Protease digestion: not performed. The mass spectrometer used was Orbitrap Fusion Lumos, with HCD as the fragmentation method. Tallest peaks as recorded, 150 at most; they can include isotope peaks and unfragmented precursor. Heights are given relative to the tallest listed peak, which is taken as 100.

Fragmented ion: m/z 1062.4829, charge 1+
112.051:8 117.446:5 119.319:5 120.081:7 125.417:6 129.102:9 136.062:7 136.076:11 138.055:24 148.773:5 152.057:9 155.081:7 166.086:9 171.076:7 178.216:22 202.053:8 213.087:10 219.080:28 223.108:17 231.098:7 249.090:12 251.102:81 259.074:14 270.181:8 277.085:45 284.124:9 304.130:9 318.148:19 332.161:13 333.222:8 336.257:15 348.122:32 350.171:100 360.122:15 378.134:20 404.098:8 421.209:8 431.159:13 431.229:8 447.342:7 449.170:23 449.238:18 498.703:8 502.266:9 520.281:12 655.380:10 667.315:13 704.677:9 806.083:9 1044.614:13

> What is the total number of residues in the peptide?
Length: 9 residues.

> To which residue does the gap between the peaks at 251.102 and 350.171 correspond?
The spacing comes out at 99.069. That corresponds to valine (V), residue mass 99.068.

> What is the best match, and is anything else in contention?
{"SYVVAM[Oxidation]ETF": "99%"}

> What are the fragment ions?
F immonium at 120.08; Y immonium at 136.08; y1+ at 166.09; a2+ at 223.11; b2+ at 251.10; internal-VVA at 270.18; internal-VAM[Oxidation] at 318.15; internal-AM[Oxidation]E at 348.12; b3+ at 350.17; internal-M[Oxidation]ET-H2O at 360.12; internal-M[Oxidation]ET at 378.13; b4-H2O+ at 431.23; internal-AM[Oxidation]ET at 449.17; b4+ at 449.24; b5-H2O+ at 502.27; b5+ at 520.28; b6+ at 667.32